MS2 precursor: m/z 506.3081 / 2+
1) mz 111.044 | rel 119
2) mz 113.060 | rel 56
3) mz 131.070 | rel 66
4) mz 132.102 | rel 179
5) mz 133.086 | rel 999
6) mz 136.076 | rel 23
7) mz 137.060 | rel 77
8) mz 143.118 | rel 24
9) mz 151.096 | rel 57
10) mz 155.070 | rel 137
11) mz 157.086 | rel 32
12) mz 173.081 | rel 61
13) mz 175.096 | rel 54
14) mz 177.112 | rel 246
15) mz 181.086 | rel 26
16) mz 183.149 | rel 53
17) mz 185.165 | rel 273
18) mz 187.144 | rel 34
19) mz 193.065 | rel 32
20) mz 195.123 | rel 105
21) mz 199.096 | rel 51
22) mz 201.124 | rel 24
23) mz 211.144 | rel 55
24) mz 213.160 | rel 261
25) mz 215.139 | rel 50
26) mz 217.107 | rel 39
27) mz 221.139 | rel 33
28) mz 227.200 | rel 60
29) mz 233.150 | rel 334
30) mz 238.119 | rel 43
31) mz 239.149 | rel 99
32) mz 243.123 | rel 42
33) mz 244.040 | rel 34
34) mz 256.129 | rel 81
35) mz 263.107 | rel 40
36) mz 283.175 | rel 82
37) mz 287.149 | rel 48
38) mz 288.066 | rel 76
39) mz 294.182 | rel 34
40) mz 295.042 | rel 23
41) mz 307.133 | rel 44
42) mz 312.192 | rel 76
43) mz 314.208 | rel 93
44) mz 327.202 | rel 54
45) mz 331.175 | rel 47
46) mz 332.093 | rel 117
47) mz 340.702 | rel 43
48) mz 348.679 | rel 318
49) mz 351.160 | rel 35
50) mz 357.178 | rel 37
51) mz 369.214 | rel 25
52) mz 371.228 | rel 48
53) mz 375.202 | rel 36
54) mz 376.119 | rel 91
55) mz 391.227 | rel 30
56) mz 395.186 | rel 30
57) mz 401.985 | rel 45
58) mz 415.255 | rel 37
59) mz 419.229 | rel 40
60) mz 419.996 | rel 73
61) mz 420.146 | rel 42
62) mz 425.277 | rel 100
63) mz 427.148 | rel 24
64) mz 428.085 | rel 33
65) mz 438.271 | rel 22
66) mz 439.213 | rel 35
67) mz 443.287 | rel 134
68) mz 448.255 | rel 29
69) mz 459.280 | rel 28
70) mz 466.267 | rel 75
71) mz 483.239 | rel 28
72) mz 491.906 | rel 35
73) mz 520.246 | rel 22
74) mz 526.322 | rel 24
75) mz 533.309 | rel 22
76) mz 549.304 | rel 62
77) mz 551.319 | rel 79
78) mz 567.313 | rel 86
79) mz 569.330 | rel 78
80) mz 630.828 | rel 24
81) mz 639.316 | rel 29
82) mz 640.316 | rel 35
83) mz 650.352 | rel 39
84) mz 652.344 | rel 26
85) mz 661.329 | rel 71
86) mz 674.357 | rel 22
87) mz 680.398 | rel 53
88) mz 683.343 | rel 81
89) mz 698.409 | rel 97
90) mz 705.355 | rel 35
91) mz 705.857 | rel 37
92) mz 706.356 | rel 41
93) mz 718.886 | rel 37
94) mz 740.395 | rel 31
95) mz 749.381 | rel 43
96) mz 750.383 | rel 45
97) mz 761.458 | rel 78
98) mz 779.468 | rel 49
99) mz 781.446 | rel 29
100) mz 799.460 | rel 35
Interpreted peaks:
* 132.102 = y1 +L
* 233.150 = y2 +T
* 443.287 = y4 +PL
* 698.409 = y7 +PTG
* 799.460 = y8 +T
* 213.160 = b2 +LV
* 314.208 = b3 +T
* 569.330 = b6 +PTG
* 779.468 = b8 +PL
* 215.139 = y2-H2O
* 425.277 = y4-H2O
* 680.398 = y7-H2O
* 781.446 = y8-H2O
* 551.319 = b6-H2O
* 761.458 = b8-H2O
* 185.165 = a2
* 238.119 = internal PTG-H2O
* 256.129 = internal PTG
* 294.182 = internal PLT-H2O
* 312.192 = internal PLT
* 357.178 = internal TPTG
* 369.214 = internal TGPL
* 466.267 = internal PTGPL
* 567.313 = internal PTGPLT
Best candidate: LVTPTGPLTL [25%]; LVTPTPGLTL [15%]
Precursor neutral mass: 1010.602 Da

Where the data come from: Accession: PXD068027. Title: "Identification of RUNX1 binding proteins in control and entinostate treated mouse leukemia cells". Taxonomy: Mus musculus. Experimental condition: strain: CM+ leukemia cells (Cbfb+/56M, Mx1-Cre+), mixed C57BL/6;129S background; material: leukemia cells, nuclear lysate; health: acute myeloid leukemia; treatment: entinostat; time: 24 h; extract: anti-RUNX1 immunoprecipitation. Peptides were generated by digestion with trypsin. Acquisition: HCD on Orbitrap Fusion Lumos.